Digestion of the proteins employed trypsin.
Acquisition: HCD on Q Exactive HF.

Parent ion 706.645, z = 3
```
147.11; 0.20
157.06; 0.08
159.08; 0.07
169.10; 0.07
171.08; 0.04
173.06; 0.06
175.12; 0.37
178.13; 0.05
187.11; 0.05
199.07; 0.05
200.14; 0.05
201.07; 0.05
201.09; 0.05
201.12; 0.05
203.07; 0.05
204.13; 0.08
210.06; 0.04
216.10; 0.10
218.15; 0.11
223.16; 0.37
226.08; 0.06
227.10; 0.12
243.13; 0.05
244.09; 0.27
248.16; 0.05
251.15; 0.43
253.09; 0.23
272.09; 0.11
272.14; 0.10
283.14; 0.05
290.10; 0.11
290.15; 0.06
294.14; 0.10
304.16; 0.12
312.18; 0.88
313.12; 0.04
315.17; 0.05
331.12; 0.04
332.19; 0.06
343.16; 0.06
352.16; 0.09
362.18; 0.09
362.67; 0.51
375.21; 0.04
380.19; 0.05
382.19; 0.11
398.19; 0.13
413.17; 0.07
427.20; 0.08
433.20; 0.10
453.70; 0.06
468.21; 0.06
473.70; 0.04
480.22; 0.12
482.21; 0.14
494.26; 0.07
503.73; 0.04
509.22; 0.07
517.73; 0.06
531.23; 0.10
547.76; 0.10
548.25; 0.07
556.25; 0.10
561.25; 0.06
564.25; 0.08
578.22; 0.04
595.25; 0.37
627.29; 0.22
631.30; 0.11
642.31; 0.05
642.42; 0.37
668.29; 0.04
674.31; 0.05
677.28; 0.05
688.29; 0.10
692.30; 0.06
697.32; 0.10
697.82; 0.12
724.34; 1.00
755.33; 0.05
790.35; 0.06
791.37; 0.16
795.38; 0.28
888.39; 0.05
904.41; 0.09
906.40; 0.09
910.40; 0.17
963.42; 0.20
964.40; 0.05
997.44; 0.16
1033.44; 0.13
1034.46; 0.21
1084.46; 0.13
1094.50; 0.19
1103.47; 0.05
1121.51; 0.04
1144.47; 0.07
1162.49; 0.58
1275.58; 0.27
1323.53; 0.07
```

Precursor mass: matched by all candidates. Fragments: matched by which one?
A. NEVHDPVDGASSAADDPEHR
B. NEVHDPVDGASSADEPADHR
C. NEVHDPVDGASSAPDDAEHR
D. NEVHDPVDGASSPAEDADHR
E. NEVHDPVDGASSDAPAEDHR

E; NEVHDPVDGASSDAPAEDHR. Counting the matched b and y ions gives 19 for A, 22 for B, 20 for C, 20 for D and 27 for E.

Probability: 0.99
Matched peaks:
175.12,y1
312.18,y2
427.20,y3
556.25,y4
627.29,y5
724.34,y6
362.67,y6^2
795.38,y7
398.19,y7^2
910.40,y8
997.44,y9
1084.46,y10
888.39,y17^2
244.09,b2
343.16,b3
480.22,b4
595.25,b5
692.30,b6
791.37,b7
906.40,b8
453.70,b8^2
963.42,b9
482.21,b9^2
1034.46,b10
517.73,b10^2
561.25,b11^2
1323.53,b13
226.08,b2-H2O
578.22,b5-NH3
473.70,b9-NH3^2
509.22,b10-NH3^2
1103.47,b11-H2O
216.10,a2
315.17,a3
159.08,int AS
169.10,int AP
173.06,int DG
201.09,int AE
203.07,int SD
253.09,int HD
272.09,int SSD-H2O
290.10,int SSD
331.12,int DGAS
352.16,int VHD
413.17,int PAED
Likely interfering peptide: HLEENLEDEER (2+, m/z 706.82): b2 251.15, y2 304.16, b3 380.19, y3 433.20, y5 677.28, y6 790.35, y9 1162.49, y10 1275.58